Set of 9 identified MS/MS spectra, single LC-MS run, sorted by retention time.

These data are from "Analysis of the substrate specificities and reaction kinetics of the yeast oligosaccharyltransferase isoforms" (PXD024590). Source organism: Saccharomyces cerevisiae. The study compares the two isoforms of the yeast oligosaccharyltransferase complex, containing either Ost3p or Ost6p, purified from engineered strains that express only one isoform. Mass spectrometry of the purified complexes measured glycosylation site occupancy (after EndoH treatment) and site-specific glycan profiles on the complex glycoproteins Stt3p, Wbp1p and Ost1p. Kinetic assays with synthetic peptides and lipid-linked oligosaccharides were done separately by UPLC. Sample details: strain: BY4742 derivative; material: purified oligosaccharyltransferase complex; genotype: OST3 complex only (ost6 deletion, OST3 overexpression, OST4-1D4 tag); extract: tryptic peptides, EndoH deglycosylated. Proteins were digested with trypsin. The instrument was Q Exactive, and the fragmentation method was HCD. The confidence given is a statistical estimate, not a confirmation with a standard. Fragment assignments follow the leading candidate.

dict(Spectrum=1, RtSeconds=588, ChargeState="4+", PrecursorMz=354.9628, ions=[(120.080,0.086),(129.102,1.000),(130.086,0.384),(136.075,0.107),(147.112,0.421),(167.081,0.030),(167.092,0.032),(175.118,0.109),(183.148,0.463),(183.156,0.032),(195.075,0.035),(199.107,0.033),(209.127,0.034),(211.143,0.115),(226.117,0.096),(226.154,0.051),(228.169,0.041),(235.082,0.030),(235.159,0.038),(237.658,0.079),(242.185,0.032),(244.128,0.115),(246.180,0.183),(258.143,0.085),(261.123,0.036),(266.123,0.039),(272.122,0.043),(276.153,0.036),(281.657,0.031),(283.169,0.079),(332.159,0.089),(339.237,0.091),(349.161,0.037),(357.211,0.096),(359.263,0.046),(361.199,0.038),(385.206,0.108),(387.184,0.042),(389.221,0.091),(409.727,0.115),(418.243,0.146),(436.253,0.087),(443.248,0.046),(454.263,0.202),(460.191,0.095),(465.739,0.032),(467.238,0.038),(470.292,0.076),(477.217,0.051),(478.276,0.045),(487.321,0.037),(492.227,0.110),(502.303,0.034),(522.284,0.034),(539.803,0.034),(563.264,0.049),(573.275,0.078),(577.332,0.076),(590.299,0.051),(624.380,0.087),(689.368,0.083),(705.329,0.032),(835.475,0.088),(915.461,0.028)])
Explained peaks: 129.102 y1-H2O; 130.086 y1-NH3; 147.112 y1; 209.127 b2-NH3; 226.154 b2; 228.169 y2-H2O; 246.180 y2; 283.169 b5-NH3 2+; 339.237 b3; 349.161 internal PNH; 357.211 internal IKD; 359.263 y3; 361.199 y6-NH3 2+; 409.727 y7-NH3 2+; 418.243 y7 2+; 454.263 internal PIKD; 467.238 y8-NH3 2+; 470.292 y4-NH3; 477.217 internal PNHQ; 478.276 internal HQLV; 487.321 y4; 539.803 y9 2+; 590.299 internal PNHQL; 624.380 y5; 689.368 internal PNHQLV; 835.475 y7
Plausible peptides: {"KPIKDPNHQLVK": "high, 95%"}
Theoretical neutral mass: 1415.8249 Da
Source protein: Nucleoporin NUP116/NSP116 (NUP116, Q02630)
Species: Saccharomyces cerevisiae

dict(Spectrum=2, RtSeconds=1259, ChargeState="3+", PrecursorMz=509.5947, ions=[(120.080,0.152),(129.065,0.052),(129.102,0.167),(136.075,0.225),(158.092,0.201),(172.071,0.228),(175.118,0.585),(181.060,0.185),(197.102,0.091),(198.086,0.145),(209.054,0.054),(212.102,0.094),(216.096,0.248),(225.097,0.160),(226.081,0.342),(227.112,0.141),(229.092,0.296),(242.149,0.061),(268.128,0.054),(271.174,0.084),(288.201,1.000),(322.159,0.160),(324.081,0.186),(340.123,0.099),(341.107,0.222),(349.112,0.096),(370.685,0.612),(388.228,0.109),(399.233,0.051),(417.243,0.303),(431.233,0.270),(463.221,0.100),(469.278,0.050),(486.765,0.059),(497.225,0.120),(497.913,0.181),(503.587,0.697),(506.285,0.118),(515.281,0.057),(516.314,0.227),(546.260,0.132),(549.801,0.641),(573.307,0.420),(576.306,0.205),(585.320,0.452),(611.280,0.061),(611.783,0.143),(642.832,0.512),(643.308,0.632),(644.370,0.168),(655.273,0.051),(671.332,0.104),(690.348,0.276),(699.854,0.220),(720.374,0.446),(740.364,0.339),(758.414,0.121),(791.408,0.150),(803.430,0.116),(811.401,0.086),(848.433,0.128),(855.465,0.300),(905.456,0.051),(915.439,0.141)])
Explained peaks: 129.065 internal GA; 158.092 y1-NH3; 172.071 internal NG; 175.118 y1; 212.102 internal PN; 225.097 b2-H2O; 226.081 b2-NH3; 271.174 y2-NH3; 288.201 y2; 340.123 b3-H2O; 341.107 b3-NH3; 399.233 y3-H2O; 417.243 y3; 497.225 b10-H2O 2+; 503.587 prec-H2O 3+; 506.285 y9 2+; 516.314 y4; 549.801 y10 2+; 585.320 y11 2+; 611.280 b12-H2O 2+; 642.832 y12 2+; 644.370 y6; 655.273 b6-NH3; 699.854 y13 2+; 758.414 y7; 855.465 y8
Plausible peptides: {"QNDASRPNGAVELR": "very high, 99%"}
Theoretical neutral mass: 1525.7597 Da
Source protein: Serine/threonine-protein kinase KIN2 (KIN2, P13186)
Species: Saccharomyces cerevisiae

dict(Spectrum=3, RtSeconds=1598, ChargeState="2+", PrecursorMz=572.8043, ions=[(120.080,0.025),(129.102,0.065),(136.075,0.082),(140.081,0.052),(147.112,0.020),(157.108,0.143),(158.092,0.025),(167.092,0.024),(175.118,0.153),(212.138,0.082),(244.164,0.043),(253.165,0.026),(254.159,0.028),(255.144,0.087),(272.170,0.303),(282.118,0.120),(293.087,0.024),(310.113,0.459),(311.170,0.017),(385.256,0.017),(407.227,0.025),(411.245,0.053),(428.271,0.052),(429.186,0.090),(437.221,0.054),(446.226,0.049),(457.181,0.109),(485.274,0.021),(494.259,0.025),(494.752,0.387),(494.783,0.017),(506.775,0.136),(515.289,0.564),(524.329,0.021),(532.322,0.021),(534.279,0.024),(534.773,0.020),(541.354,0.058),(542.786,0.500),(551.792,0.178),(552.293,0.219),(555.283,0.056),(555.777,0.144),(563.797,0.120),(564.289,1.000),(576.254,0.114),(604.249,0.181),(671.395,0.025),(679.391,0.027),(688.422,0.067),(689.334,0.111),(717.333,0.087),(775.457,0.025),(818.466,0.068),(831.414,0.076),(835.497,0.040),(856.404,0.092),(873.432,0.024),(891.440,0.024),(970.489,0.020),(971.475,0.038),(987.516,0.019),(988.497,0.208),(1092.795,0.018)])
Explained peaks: 120.080 immonium F; 157.108 y1-H2O; 158.092 y1-NH3; 175.118 y1; 254.159 y2-H2O; 255.144 y2-NH3; 272.170 y2; 411.245 y3-NH3; 428.271 y3; 437.221 b7 2+; 494.752 y8 2+; 563.797 prec-H2O 2+; 564.289 prec-NH3 2+; 689.334 a6; 717.333 b6; 856.404 b7-NH3; 873.432 b7; 970.489 b8; 971.475 y8-NH3; 988.497 y8
Plausible peptides: {"RDPNSFRPR": "high, 85%"}
Theoretical neutral mass: 1143.5897 Da
Source protein: Translation initiation factor RLI1 (RLI1, Q03195)
Species: Saccharomyces cerevisiae

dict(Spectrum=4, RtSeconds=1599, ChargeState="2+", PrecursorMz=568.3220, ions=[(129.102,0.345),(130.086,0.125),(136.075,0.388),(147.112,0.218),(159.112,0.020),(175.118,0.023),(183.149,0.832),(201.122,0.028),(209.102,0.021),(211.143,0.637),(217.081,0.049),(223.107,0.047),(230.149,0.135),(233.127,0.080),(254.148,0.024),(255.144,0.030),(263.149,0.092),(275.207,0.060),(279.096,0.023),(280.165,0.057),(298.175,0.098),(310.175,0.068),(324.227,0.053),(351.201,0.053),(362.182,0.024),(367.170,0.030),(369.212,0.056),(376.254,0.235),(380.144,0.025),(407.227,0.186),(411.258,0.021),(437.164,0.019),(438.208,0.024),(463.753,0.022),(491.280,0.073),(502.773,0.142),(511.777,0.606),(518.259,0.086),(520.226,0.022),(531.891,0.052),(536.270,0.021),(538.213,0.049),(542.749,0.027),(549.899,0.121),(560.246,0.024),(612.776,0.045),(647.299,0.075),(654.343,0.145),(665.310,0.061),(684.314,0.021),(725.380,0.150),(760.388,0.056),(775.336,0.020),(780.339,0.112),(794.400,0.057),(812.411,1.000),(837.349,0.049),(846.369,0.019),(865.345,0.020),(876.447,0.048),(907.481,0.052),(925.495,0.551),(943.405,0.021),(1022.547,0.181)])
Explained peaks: 129.102 y1-H2O; 130.086 y1-NH3; 136.075 immonium Y; 147.112 y1; 183.149 a2; 201.122 internal LS; 211.143 b2; 217.081 internal DT; 230.149 internal TK; 275.207 y2; 279.096 internal YD; 280.165 internal PLS-H2O; 298.175 internal PLS; 324.227 b3; 369.212 internal PLSA; 376.254 y3; 380.144 internal YDT; 411.258 b4; 437.164 internal SAYD; 491.280 y4; 502.773 y9-H2O 2+; 511.777 y9 2+; 647.299 internal PLSAYD; 654.343 y5; 725.380 y6; 760.388 b7; 794.400 y7-H2O; 812.411 y7; 907.481 y8-H2O; 925.495 y8; 1022.547 y9
Plausible peptides: {"LPLSAYDTKK": "very high, 99%"}
Theoretical neutral mass: 1134.6285 Da
Source protein: Dolichyl-diphosphooligosaccharide--protein glycosyltransferase subunit 1 (OST1, P41543)
Species: Saccharomyces cerevisiae

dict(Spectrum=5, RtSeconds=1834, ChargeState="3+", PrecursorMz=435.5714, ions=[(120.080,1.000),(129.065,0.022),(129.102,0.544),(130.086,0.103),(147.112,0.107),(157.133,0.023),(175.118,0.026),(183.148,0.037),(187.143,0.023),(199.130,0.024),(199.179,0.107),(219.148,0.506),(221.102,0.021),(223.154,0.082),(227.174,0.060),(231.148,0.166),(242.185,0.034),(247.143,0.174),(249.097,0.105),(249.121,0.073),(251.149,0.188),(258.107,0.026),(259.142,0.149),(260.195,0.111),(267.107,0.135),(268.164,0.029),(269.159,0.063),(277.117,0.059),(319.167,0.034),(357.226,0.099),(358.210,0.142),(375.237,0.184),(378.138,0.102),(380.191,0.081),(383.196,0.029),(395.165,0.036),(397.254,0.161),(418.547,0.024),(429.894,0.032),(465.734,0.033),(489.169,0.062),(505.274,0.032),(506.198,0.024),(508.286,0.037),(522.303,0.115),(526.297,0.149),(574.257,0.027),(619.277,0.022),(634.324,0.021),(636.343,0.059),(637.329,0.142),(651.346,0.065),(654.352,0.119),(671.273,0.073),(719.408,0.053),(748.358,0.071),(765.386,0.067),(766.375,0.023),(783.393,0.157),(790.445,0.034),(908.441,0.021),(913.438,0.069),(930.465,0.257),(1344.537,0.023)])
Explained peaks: 120.080 immonium F; 129.102 y1-H2O; 130.086 y1-NH3; 147.112 y1; 199.130 y3 2+; 219.148 internal FV-CO; 223.154 internal HL-CO; 242.185 y2-H2O; 247.143 internal FV; 249.097 internal EH-H2O; 249.121 internal FE-CO; 251.149 internal HL; 258.107 internal EQ; 259.142 b2-NH3; 260.195 y2; 267.107 internal EH; 277.117 internal FE; 319.167 y5-NH3 2+; 357.226 b3-H2O; 358.210 b3-NH3; 375.237 b3; 380.191 internal EHL; 383.196 y6-H2O 2+; 395.165 internal QEH; 397.254 y3; 429.894 prec-NH3 3+; 465.734 y7 2+; 505.274 b4-NH3; 508.286 y4-H2O; 522.303 b4; 526.297 y4; 634.324 b5-NH3; 636.343 y5-H2O; 637.329 y5-NH3; 651.346 b5; 654.352 y5; 765.386 y6-H2O; 766.375 y6-NH3; 783.393 y6; 908.441 b7; 913.438 y7-NH3; 930.465 y7
Plausible peptides: {"KFVFEQEHLK": "very high, 99%"}
Theoretical neutral mass: 1303.6925 Da
Source protein: Putative guanine nucleotide-exchange factor SED4 (SED4, P25365)
Species: Saccharomyces cerevisiae

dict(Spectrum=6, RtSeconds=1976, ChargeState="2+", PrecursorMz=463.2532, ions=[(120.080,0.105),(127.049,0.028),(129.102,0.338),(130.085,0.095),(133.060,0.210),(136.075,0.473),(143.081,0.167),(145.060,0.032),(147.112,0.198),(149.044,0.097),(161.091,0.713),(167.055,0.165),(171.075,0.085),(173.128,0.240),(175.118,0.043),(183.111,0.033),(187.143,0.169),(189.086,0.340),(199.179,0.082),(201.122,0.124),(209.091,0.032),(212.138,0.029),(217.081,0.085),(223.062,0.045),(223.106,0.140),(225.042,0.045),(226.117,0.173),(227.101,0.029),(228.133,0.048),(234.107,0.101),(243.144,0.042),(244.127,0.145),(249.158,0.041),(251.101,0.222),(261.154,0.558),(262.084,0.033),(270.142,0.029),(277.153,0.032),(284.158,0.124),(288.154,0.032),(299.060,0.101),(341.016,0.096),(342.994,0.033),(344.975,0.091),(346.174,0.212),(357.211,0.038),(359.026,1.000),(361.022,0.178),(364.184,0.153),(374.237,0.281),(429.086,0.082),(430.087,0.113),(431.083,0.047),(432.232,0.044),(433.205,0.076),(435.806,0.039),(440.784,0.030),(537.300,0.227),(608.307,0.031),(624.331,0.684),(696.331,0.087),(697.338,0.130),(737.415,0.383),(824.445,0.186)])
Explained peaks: 129.102 y1-H2O; 130.085 y1-NH3; 136.075 immonium Y; 147.112 y1; 161.091 a2; 171.075 b2-H2O; 173.128 internal SL-CO; 183.111 internal SL-H2O; 189.086 b2; 201.122 internal SL; 223.106 internal SY-CO; 228.133 internal LN; 243.144 y2-H2O; 244.127 y2-NH3; 249.158 internal YL-CO; 251.101 internal SY; 261.154 y2; 270.142 internal SLS-H2O; 277.153 internal YL; 284.158 b3-H2O; 288.154 internal SLS; 346.174 internal LSY-H2O; 357.211 y3-NH3; 364.184 internal LSY; 374.237 y3; 537.300 y4; 624.331 y5; 737.415 y6; 824.445 y7
Plausible peptides: {"TSLSYLNK": "very high, 99%"}
Theoretical neutral mass: 924.4916 Da
Source protein: Guanine-nucleotide exchange factor YEL1 (YEL1, P34225)
Species: Saccharomyces cerevisiae

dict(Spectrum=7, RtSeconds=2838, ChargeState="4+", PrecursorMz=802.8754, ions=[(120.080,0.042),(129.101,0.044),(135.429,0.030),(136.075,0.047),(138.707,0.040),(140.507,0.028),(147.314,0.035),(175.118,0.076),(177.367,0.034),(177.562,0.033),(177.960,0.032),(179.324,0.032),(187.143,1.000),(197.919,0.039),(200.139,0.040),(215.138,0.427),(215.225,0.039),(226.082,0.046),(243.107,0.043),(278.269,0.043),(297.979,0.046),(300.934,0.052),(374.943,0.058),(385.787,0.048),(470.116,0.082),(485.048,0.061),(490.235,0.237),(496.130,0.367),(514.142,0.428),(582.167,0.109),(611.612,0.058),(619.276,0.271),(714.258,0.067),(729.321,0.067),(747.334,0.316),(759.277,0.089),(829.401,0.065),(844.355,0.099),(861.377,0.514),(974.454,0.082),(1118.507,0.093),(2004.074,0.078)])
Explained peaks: 136.075 immonium Y; 175.118 y1; 187.143 a2; 200.139 internal AK; 215.138 b2; 243.107 internal NQ; 490.235 y4; 619.276 y5; 729.321 y6-H2O; 747.334 y6; 829.401 b15 2+; 844.355 y7-NH3; 861.377 y7; 974.454 y8
Plausible peptides: {"TIIGPAKDWDESKSEYGNENINQENSNR": "high, 90%"}
Theoretical neutral mass: 3207.4705 Da
Source protein: Protein MAM3 (MAM3, Q12296)
Species: Saccharomyces cerevisiae

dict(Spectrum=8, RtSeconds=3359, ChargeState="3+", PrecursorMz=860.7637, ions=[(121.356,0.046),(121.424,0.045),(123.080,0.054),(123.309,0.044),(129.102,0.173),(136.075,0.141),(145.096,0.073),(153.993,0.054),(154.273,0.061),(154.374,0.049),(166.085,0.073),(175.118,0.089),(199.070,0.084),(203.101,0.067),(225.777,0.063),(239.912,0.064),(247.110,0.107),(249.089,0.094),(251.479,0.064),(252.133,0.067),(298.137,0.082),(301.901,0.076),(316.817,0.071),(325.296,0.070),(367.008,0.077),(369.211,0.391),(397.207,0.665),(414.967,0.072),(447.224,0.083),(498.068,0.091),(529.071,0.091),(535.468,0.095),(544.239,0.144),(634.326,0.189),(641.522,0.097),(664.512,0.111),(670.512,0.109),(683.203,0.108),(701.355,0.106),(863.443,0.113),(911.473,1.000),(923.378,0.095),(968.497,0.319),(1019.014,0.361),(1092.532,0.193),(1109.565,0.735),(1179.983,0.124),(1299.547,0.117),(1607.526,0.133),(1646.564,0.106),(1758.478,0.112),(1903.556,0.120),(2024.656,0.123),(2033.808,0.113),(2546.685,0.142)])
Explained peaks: 136.075 immonium Y; 175.118 y1; 199.070 b2; 247.110 internal VM(+15.99); 249.089 internal M(+15.99)T; 298.137 b3; 369.211 a4; 397.207 b4; 447.224 internal VVM(+15.99)T; 544.239 b5; 634.326 y6; 911.473 y17 2+; 968.497 y18 2+; 1019.014 y19 2+; 1092.532 y20 2+; 1109.565 y10
Plausible peptides: {"(-17.03)-QSVVM(+15.99)TNPSDLTAKPSYKPAGSFR": "high, 90%"}
Theoretical neutral mass: 2579.2690 Da
Source protein: Protein SKG6 (SKG6, P32900)
Species: Saccharomyces cerevisiae

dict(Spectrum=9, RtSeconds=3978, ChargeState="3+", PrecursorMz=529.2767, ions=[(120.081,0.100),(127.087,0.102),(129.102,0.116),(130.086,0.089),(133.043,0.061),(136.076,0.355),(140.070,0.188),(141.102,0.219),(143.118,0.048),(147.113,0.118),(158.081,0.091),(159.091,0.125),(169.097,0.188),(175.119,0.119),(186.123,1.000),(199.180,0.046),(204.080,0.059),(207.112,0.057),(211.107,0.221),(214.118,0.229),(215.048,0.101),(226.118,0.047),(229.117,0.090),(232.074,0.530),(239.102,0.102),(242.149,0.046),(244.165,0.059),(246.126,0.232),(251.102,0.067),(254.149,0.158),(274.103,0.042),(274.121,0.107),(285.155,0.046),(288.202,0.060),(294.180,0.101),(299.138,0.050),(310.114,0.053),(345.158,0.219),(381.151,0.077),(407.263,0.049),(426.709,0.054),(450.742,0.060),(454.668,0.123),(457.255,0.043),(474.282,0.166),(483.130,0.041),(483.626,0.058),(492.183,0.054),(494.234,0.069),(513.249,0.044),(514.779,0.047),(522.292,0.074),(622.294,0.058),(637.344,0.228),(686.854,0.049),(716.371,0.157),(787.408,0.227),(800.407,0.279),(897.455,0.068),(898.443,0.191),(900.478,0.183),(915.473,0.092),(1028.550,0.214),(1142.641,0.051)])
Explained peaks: 120.081 immonium F; 129.102 y1-H2O; 130.086 y1-NH3; 133.043 immonium C(cam); 147.113 y1; 186.123 a2; 214.118 b2; 285.155 b3; 294.180 y2; 310.114 internal GHD; 345.158 internal AC(+57.02)I; 381.151 internal AGHD; 407.263 y3; 514.779 y9 2+; 522.292 y4; 686.854 y12 2+; 716.371 y6; 787.408 y7; 897.455 y8-H2O; 898.443 y8-NH3; 915.473 y8; 1028.550 y9
Plausible peptides: {"NVAC(+57.02)IIQAGHDIFK": "very high, 99%"}
Theoretical neutral mass: 1584.8082 Da
Source protein: Transcription elongation factor SPT5 (SPT5, P27692)
Species: Saccharomyces cerevisiae